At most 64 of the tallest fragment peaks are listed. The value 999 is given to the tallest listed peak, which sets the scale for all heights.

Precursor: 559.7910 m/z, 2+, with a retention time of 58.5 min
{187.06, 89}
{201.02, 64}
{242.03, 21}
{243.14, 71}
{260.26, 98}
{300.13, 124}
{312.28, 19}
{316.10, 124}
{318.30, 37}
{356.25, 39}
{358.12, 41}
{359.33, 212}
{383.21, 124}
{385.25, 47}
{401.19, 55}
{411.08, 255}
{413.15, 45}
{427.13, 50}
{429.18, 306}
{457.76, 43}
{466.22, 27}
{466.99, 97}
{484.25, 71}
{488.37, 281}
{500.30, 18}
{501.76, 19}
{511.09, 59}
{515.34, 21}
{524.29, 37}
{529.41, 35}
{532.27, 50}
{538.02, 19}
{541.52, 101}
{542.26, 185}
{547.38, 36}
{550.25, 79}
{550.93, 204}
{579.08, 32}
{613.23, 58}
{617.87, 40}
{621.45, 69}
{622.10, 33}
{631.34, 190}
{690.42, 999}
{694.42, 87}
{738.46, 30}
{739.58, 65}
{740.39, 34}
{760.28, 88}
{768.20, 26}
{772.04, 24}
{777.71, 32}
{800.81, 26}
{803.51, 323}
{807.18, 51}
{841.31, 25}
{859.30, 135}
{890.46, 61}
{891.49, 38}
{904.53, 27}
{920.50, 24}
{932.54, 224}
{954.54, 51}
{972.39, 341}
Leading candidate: ADELMAEVLK (0.99)
Mass error: -1.3 ppm; Share of listed intensity explained: 71%; Bond coverage: 8 of 9; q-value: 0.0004
Interpreted peaks: b2 at 187.06 | y2-NH3 at 243.14 | y2 at 260.26 | b3 at 316.10 | y3 at 359.33 | a4 at 401.19 | b4-H2O at 411.08 | b4 at 429.18 | y8++ at 466.99 | y4 at 488.37 | y9++ at 524.29 | a5 at 532.27 | b5-H2O at 542.26 | precursor-H2O++ at 550.93 | b6-H2O at 613.23 | b6 at 631.34 | y6 at 690.42 | b7 at 760.28 | y7 at 803.51 | b8-H2O at 841.31 | b8 at 859.30 | y8 at 932.54 | b9-H2O at 954.54 | b9 at 972.39

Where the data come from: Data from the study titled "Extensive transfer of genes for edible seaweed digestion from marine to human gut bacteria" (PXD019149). In terms of species, the sample is from Bacteroides thetaiotaomicron. Sample details: strain: 3731. Proteolytic enzyme: trypsin. Mass spectrometer: LTQ Orbitrap Classic. Fragmentation method: CID. Fragment tolerance: 0.5 m/z.